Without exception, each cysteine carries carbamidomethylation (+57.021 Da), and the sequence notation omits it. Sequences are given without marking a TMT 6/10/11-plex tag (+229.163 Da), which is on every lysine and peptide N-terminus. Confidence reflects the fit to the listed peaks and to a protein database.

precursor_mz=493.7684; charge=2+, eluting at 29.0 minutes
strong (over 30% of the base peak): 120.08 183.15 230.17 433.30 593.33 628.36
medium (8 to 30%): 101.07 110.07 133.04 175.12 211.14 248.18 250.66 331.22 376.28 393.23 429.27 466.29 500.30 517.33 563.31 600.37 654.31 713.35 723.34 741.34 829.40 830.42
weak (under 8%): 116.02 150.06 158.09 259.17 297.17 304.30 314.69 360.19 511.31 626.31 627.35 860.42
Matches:
* SFFSGGR (prob. 60%)
* something unlisted (prob. 40%)
Matched peaks:
| m/z | ion |
|---|---|
| 120.08 | imm(F) |
| 158.09 | y1-NH3 |
| 175.12 | y1 |
| 230.17 | whole tag |
| 593.33 | b3-H2O |

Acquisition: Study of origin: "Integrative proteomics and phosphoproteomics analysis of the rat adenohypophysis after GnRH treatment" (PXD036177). The sample material stems from Rattus norvegicus. The enzyme used for digestion was trypsin. Mass spectrometer Q Exactive HF, fragmentation HCD.